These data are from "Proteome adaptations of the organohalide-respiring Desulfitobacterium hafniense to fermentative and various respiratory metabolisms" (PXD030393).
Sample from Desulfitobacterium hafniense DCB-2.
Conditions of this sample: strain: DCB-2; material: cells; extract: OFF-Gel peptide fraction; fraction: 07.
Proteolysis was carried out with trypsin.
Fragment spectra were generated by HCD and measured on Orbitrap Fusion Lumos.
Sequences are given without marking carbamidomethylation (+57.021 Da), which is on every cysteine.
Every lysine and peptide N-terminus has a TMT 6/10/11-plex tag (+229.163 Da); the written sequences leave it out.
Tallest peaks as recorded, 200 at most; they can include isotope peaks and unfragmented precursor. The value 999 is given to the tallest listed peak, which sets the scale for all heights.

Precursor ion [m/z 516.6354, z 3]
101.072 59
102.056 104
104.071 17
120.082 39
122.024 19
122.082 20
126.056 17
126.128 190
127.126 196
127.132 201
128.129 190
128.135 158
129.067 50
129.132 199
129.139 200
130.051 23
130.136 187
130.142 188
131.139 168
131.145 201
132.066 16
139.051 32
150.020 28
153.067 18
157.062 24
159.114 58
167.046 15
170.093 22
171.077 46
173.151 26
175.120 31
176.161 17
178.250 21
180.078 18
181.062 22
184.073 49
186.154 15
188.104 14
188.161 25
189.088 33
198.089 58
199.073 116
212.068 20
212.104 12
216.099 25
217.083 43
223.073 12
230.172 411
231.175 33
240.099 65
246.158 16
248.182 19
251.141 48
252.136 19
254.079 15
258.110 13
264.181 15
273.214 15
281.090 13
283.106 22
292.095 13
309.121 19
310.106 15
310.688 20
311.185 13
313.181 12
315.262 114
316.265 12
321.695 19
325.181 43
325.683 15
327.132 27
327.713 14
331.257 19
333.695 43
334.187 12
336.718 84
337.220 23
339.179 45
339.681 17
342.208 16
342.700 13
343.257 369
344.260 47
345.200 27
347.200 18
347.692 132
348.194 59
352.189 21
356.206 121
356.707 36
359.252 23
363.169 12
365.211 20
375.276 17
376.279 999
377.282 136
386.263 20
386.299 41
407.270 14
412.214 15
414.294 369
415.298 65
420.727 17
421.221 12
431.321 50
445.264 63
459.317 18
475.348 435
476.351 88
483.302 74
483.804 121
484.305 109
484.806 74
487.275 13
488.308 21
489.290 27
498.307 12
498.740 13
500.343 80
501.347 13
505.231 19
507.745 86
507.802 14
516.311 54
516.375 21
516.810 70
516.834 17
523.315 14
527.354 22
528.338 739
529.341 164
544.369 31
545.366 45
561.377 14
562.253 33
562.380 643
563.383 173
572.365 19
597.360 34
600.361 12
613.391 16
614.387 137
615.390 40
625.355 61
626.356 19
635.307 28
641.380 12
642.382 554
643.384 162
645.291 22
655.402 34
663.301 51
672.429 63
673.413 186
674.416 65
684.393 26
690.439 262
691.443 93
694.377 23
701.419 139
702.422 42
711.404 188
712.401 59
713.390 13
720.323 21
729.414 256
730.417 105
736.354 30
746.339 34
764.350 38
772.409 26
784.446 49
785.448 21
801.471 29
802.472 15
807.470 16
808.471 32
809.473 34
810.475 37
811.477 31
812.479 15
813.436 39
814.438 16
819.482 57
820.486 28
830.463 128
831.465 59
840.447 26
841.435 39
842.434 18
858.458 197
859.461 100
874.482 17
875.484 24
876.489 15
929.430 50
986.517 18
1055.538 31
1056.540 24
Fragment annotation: 376.279: y1, 528.338: b3, 562.380: y3, 642.382: b4, 475.348: y2, 230.172: cleaved tag, 343.257: b1, 414.294: b2, 690.439: y4, 729.414: b5, 127.132: reporter, 131.145: reporter, 129.139: reporter, 129.132: reporter, 858.458: b6, 127.126: reporter, 126.128: reporter, 128.129: reporter, 711.404: b5-H2O, 130.142: reporter, 130.136: reporter, 673.413: y4-NH3, 563.383: y3 isotope, 131.139: reporter, 529.341: b3 isotope, 643.384: b4 isotope, 128.135: reporter, 701.419: a5, 614.387: a4, 377.282: y1 isotope, 830.463: a6, 199.073: internal SE-H2O, 315.262: a1, 730.417: b5 isotope, 102.056: imm. E, 859.461: b6 isotope, 691.443: y4 isotope, 476.351: y2 isotope, 336.718: y4-H2O++, 500.343: a3, 240.099: internal EQ-H2O, 415.298: b2 isotope, 674.416: y4-NH3 isotope, 672.429: y4-H2O, 625.355: b4-NH3, 712.401: b5-H2O isotope, 831.465: a6 isotope, 101.072: imm. Q, 198.089: internal QS-H2O, 819.482: y5, 344.260: b1 isotope, 217.083: internal SE, 702.422: a5 isotope, 386.299: a2, 615.390: a4 isotope, 841.435: b6-NH3, 231.175: cleaved tag isotope, 189.088: internal SE-CO, 544.369: y3-H2O, 1055.538: b8-H2O, 801.471: y5-H2O, 820.486: y5 isotope, 840.447: b6-H2O, 216.099: internal QS, 1056.540: b8-H2O isotope, 337.220: y4-H2O++ isotope, 359.252: y1-NH3, 626.356: b4-NH3 isotope, 842.434: b6-NH3 isotope, 986.517: b7, 802.472: y5-H2O isotope, 188.104: internal QS-CO, 501.347: a3 isotope, 258.110: internal EQ, 316.265: a1 isotope
Peptide call: LANNSEQSVK
Reliability: 0.99
Formula: C60[13C]8H116N16[15N]2O22
Monoisotopic mass: 1546.8721 Da
Matched intensity: 75%
Protein match: Methyl-accepting chemotaxis sensory transducer (Dhaf_4393, B8FVJ6)
Residues: 313-322
Neutral mass: 1546.884 Da
Stretches of unproven order: none